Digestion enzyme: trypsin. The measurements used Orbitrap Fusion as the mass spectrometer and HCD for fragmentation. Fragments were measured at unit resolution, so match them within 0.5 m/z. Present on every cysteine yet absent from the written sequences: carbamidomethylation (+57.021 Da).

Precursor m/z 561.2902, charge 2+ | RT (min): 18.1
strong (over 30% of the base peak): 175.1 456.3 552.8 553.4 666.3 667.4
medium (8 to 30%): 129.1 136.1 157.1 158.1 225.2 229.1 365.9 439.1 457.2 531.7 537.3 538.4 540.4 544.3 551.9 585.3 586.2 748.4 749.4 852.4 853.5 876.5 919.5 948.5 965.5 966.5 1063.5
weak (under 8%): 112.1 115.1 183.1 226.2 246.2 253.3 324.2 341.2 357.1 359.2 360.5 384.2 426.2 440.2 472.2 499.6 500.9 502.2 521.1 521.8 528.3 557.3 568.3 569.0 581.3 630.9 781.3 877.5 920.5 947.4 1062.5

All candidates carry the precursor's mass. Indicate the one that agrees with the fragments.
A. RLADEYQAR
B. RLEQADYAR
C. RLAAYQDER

Answer A: RLADEYQAR.

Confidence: 0.99
Peaks accounted for: 456.3 is b4, 666.3 is y5, 175.1 is y1, 585.3 is b5, 457.2 is b4 isotope, 965.5 is y8, 136.1 is immonium Y, 748.4 is b6, 537.3 is y4, 852.4 is y7, 876.5 is b7, 157.1 is y1-H2O, 948.5 is y8-NH3, 919.5 is a8, 229.1 is y2-NH3, 129.1 is a1, 877.5 is b7 isotope, 341.2 is b3, 557.3 is a5, 781.3 is y6, 246.2 is y2, 253.3 is b2-NH3, 324.2 is b3-NH3, 568.3 is b5-NH3